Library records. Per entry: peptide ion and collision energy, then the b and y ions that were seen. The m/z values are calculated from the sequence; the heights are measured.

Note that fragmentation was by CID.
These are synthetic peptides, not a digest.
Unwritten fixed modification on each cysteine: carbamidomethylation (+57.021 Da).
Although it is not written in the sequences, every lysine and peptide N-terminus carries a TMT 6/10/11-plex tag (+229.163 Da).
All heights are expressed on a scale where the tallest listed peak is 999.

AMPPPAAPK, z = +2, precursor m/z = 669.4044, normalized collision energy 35
301.207 330 b1
356.731 40 y5 2+
376.276 60 y1
405.258 150 y6 2+
432.248 719 b2
453.784 280 y7 2+
473.328 440 y2
519.304 30 y8 2+
529.301 60 b3
544.366 80 y3
615.403 60 y4
626.353 30 b4
712.456 170 y5
794.443 60 b6
809.508 200 y6
865.480 160 b7
906.561 999 y7
1037.602 70 y8

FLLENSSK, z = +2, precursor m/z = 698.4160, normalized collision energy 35
332.695 10 y4 2+
376.276 270 y1
377.239 799 b1
463.308 320 y2
490.323 969 b2
510.300 50 y7 2+
550.340 380 y3
603.407 829 b3
664.383 949 y4
732.449 829 b4
793.425 969 y5
846.492 300 b5
906.509 999 y6
933.524 220 b6
1019.593 879 y7
1020.556 460 b7

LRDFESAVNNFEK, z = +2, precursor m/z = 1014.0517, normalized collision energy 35
343.254 111 b1
376.276 666 y1
489.266 74 b6 2+
490.274 148 y6 2+
499.355 222 b2
505.318 333 y2
574.319 370 b8 2+
614.382 666 b3
631.341 37 b9 2+
633.830 74 y9 2+
652.387 333 y3
688.362 111 b10 2+
761.451 185 b4
766.430 259 y4
826.418 222 b12 2+
842.928 185 y12 2+
880.473 555 y5
890.493 999 b5
977.525 148 b6
979.541 296 y6
1048.562 185 b7
1050.578 185 y7
1137.610 962 y8
1147.631 296 b8
1261.674 259 b9
1266.653 74 y9
1375.717 222 b10
1413.721 777 y10
1522.785 111 b11
1528.748 259 y11
1651.828 666 b12